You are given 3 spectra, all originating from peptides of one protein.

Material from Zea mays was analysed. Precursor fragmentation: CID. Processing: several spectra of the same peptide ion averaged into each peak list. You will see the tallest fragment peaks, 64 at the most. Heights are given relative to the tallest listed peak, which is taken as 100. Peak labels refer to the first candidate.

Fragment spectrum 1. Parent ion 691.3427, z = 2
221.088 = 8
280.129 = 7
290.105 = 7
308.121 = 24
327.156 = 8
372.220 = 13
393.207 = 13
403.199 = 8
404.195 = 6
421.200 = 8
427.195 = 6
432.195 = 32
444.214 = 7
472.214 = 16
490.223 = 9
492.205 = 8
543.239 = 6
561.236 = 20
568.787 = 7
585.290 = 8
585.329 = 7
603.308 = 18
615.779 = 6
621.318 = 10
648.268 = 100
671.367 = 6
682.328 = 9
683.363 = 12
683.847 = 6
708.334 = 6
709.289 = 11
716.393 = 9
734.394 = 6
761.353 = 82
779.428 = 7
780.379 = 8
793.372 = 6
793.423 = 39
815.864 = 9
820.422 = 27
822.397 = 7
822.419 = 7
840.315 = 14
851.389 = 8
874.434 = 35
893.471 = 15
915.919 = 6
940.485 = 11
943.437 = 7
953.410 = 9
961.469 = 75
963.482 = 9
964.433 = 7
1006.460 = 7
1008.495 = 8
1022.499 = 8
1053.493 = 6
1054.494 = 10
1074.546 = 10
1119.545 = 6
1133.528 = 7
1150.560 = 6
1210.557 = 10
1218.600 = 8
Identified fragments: y3 +PC(+57.02)R = 432.195, y4 +E = 561.236, y5 +S = 648.268, y6 +I = 761.353, y7 +L = 874.434, y8 +S = 961.469, y9 +I = 1074.546, y11 +GS = 1218.600, b2 +YG = 221.088, b3 +S = 308.121, b4 +I = 421.200, b6 +SL = 621.318, b7 +I = 734.394, y4-H2O = 543.239, y8-H2O = 943.437, b3-H2O = 290.105, b4-H2O = 403.199, b5-H2O = 490.223, b6-H2O = 603.308, b7-H2O = 716.393, a3 = 280.129, a4 = 393.207, precursor-H2O 2+ = 682.328
Proposed peptide: YGSISLISEPC(+57.02)R
Estimated probability: 99%
Other candidates: none in contention

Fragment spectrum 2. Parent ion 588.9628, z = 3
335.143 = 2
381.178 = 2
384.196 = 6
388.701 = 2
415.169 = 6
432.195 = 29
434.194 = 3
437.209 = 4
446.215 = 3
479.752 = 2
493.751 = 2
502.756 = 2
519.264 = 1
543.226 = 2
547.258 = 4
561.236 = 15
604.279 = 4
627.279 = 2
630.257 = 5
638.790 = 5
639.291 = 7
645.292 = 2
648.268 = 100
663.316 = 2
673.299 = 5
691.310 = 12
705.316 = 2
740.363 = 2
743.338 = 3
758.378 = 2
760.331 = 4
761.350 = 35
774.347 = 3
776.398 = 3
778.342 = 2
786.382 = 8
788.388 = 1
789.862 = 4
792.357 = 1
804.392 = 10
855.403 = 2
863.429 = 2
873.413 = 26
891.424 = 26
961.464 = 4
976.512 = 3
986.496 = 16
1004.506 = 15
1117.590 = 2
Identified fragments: y2 +C(+57.02)R = 335.143, y3 +P = 432.195, y4 +E = 561.236, y5 +S = 648.268, y6 +I = 761.350, y6 2+ = 381.178, y8 +SL = 961.464, b3 +VFH = 384.196, b4 +Y = 547.258, b5 +G = 604.279, b6 +S = 691.310, b7 +I = 804.392, b8 +S = 891.424, b8 2+ = 446.215, b9 +L = 1004.506, b9 2+ = 502.756, b10 +I = 1117.590, y3-NH3 = 415.169, y4-H2O = 543.226, y5-H2O = 630.257, y6-H2O = 743.338, b6-H2O = 673.299, b7-H2O = 786.382, b8-H2O = 873.413, b8-H2O 2+ = 437.209, b9-H2O = 986.496, b9-H2O 2+ = 493.751, a4 = 519.264, a6 = 663.316, a7 = 776.398, a8 = 863.429, a9 = 976.512
Proposed peptide: VFHYGSISLISEPC(+57.02)R
Estimated probability: 99%
Other candidates: none in contention

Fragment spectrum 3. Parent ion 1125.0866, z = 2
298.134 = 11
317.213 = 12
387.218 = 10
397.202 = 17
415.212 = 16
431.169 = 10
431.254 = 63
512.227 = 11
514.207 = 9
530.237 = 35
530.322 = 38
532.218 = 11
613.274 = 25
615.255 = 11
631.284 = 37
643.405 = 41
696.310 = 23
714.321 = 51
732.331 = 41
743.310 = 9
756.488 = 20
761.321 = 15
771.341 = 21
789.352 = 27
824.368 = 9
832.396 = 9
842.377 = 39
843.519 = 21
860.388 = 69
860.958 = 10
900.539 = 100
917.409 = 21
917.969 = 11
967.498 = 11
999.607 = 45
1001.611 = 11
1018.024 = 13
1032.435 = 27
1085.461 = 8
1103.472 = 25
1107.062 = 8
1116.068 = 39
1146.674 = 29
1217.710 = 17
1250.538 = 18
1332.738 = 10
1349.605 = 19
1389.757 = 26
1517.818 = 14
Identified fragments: y3 +VAK = 317.213, y4 +N = 431.254, y5 +V = 530.322, y6 +L = 643.405, y7 +L = 756.488, y8 +S = 843.519, y9 +G = 900.539, y10 +V = 999.607, y11 +F = 1146.674, y12 +A = 1217.710, y13 +D = 1332.738, y14 +G = 1389.757, y16 +GA = 1517.818, y19 2+ +DTT = 917.969, y20 2+ +V = 967.498, y21 2+ +T = 1018.024, b4 = 415.212, b5 +D = 530.237, b6 +T = 631.284, b7 +T = 732.331, b8 +G = 789.352, b9 +A = 860.388, b10 +G = 917.409, b11 +D = 1032.435, b12 +A = 1103.472, b13 +F = 1250.538, b14 +V = 1349.605, b3-H2O = 298.134, b4-H2O = 397.202, b5-H2O = 512.227, b6-H2O = 613.274, b7-H2O = 714.321, b8-H2O = 771.341, b9-H2O = 842.377, b12-H2O = 1085.461, a4 = 387.218, a9 = 832.396, precursor-H2O 2+ = 1116.068, DTVD internal = 431.169
Proposed peptide: VDTVDTTGAGDAFVGSLLVNVAK
Estimated probability: 99%
Other candidates: none in contention

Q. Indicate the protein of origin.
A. Fructokinase-2 (FRK2, Q6XZ78).

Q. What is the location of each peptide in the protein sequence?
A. VFHYGSISLISEPCR (145-159), YGSISLISEPCR (148-159), VDTVDTTGAGDAFVGSLLVNVAK (264-286).

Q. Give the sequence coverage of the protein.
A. 38 of the 335 residues, or 11%.